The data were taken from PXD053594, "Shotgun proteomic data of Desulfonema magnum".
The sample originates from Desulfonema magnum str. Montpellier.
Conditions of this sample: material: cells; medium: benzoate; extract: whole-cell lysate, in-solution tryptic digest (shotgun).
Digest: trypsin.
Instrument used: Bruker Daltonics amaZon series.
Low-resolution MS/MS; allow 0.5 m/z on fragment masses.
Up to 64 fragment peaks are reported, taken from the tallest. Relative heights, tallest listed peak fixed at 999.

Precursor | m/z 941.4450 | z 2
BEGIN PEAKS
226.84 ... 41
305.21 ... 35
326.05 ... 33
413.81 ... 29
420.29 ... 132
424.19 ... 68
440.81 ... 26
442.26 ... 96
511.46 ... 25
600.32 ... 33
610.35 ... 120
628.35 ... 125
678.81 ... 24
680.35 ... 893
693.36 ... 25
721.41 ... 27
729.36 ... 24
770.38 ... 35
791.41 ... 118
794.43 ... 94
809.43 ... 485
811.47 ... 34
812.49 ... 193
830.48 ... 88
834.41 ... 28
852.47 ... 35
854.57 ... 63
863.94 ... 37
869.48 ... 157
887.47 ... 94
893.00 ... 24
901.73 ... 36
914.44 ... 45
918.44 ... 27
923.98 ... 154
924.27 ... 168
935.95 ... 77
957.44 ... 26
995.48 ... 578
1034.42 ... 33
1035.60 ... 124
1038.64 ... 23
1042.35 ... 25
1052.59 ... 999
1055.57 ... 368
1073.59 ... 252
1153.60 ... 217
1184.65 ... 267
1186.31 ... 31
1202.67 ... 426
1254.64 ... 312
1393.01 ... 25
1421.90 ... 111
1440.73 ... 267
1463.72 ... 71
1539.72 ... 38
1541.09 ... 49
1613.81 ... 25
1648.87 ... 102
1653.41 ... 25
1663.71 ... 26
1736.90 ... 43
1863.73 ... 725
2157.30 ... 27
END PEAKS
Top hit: VGSVVWTTGWEPYDASK
Confidence: 0.99
Modifications: none; Elemental formula: C87H124N20O27; Theoretical neutral mass: 1880.8945 Da; Precursor mass error: -10.1 ppm; Intensity explained: 75%; Bond coverage: 11 of 16; Source protein: Quinone interacting membrane bound oxidoreductase, subunit A (qmoA, A0A975BUM0)
Fragment matches: 305.21 = y3, 420.29 = y4, 424.19 = b5-H2O, 442.26 = b5, 600.32 = a6, 610.35 = b6-H2O, 628.35 = b6, 680.35 = y6, 729.36 = b7, 770.38 = y13++, 791.41 = y7-H2O, 809.43 = y7, 812.49 = b8-H2O, 830.48 = b8, 854.57 = y15-H2O++, 869.48 = b9-H2O, 887.47 = b9, 995.48 = y8, 1034.42 = y9-H2O, 1035.60 = y9-NH3, 1052.59 = y9, 1055.57 = b10-H2O, 1073.59 = b10, 1153.60 = y10, 1184.65 = b11-H2O, 1202.67 = b11, 1254.64 = y11, 1440.73 = y12, 1539.72 = y13, 1648.87 = b15